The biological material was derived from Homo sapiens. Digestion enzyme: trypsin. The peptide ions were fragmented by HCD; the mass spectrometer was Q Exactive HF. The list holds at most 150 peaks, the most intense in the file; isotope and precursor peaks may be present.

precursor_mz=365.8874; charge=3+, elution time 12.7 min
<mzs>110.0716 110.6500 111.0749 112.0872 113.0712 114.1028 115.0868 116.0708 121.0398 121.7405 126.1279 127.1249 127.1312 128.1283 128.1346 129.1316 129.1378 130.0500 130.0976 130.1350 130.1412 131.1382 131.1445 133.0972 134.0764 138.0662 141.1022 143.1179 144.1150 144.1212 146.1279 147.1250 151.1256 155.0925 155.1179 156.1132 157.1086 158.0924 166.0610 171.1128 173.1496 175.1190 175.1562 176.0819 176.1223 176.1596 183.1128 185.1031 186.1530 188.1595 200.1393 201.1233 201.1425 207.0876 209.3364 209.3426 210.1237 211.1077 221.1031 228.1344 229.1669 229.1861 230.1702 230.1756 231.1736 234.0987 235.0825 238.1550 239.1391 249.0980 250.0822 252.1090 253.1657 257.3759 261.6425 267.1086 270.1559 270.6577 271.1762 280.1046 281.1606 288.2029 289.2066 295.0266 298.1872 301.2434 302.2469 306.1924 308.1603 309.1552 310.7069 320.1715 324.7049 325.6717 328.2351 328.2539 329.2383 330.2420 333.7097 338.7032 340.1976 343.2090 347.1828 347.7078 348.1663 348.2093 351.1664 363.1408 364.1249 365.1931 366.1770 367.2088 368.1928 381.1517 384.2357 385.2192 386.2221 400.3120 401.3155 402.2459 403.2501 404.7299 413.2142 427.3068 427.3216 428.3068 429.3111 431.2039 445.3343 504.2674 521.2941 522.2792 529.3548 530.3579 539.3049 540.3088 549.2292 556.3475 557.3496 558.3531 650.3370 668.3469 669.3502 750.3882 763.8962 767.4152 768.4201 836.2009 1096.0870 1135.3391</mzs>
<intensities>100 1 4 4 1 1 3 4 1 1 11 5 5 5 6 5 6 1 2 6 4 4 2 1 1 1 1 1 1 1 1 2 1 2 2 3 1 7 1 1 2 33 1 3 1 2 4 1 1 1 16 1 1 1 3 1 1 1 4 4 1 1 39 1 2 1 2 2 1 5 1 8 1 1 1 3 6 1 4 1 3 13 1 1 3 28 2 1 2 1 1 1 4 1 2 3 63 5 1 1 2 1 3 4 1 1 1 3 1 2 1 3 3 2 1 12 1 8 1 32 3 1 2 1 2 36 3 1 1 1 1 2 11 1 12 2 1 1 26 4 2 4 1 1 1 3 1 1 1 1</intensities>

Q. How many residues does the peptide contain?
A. Residue count: 7.

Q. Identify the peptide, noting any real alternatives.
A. [+229.1629]-VVEHNIR
Certainty: firm

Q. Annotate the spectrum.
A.
imm(H): 110.0716
imm(H) isotope: 111.0749
imm(R-NH3): 112.0872
reporter ion: 126.1279
reporter ion: 127.1249
reporter ion: 127.1312
reporter ion: 128.1283
reporter ion: 128.1346
reporter ion: 129.1316
reporter ion: 129.1378
reporter ion: 130.1350
reporter ion: 130.1412
reporter ion: 131.1382
reporter ion: 131.1445
y1-H2O: 157.1086
y1-NH3: 158.0924
y1: 175.1190
y1 isotope: 176.1223
int NI-CO: 200.1393
int NI-CO isotope: 201.1425
int NI: 228.1344
cleaved tag: 230.1702
cleaved tag isotope: 231.1736
int EH-H2O: 249.0980
int HN: 252.1090
y4-NH3++: 261.6425
int EH: 267.1086
y4++: 270.1559
y4++ isotope: 270.6577
y2-NH3: 271.1762
y2: 288.2029
y2 isotope: 289.2066
a1: 301.2434
a1 isotope: 302.2469
y5-H2O++: 325.6717
b1: 329.2383
b1 isotope: 330.2420
b4-H2O++: 338.7032
b4++: 347.7078
int VEH-H2O: 348.1663
b4++ isotope: 348.2093
int EHN-H2O: 363.1408
int HNI: 365.1931
int VEH: 366.1770
int EHN: 381.1517
y3-H2O: 384.2357
y3-NH3: 385.2192
y3-NH3 isotope: 386.2221
a2: 400.3120
a2 isotope: 401.3155
y3: 402.2459
y3 isotope: 403.2501
b5++: 404.7299
b2: 428.3068
b2 isotope: 429.3111
y4-H2O: 521.2941
y4-NH3: 522.2792
a3: 529.3548
a3 isotope: 530.3579
y4: 539.3049
y4 isotope: 540.3088
b3: 557.3496
b3 isotope: 558.3531
y5-H2O: 650.3370
y5: 668.3469
y5 isotope: 669.3502
y6-NH3: 750.3882
y6: 767.4152
y6 isotope: 768.4201

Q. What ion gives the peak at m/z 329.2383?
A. The peak at m/z 329.2383 is the ion b1, which here means the first residue (V), charge 1+.

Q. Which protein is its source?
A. 26S proteasome non-ATPase regulatory subunit 12 (PSMD12, O00232), residues 358 to 364.

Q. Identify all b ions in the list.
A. b1, b2, b3, b4 and b5.